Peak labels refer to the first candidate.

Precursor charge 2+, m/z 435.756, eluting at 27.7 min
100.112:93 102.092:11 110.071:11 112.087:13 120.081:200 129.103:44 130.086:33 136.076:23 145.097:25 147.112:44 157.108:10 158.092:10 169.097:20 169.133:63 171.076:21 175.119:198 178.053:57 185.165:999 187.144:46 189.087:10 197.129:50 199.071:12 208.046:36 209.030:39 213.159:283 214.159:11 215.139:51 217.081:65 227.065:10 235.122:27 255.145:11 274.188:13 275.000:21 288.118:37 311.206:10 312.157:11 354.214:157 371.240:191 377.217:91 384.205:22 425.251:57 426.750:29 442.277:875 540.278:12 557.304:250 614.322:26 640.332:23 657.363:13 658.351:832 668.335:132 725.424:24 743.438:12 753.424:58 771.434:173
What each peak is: 185.17 is a(2), 442.28 is y(4), 658.35 is y(6), 213.16 is b(2), 557.30 is y(5), 175.12 is y(1), 371.24 is y(3), 771.43 is y(7), 354.21 is y(3)-17, 377.22 is y(7)-18^2, 217.08 is internal TD, 169.13 is internal PV-28, 753.42 is y(7)-18, 425.25 is y(4)-17, 215.14 is internal LT, 197.13 is internal PV, 187.14 is internal LT-28, 288.12 is internal TDA, 426.75 is p-18^2, 169.10 is internal AP, 112.09 is immonium R-17, 274.19 is y(2), 540.28 is y(5)-17, 199.07 is internal TD-18, 158.09 is y(1)-17, 189.09 is internal TD-28, 157.11 is y(1)-18
Interpretation: VLTDAPVR, very strong
Mods: none; Formula: C38H67N11O12; Monoisotopic mass: 869.4971 Da; Share of listed intensity explained: 82%; Bond coverage: 7 of 7; Neutral mass: 869.497 Da

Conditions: The study examines the function of DivIVA-domain proteins of Mycobacterium smegmatis, here the interaction partners of Msm5083 in lipid biogenesis. Anti-FLAG immunoprecipitates from a strain expressing 3XFLAG-tagged Msm5083 and from a control strain carrying the empty 3XFLAG vector, both grown 12 h, were compared in four biological replicates each. Sample details: organism: Mycobacterium smegmatis; material: cell lysate immunoprecipitate; treatment: anti-FLAG pull-down; time: 12 h growth. For digestion, trypsin was used. Peptides were fragmented with HCD and the spectra were recorded on orbitrap.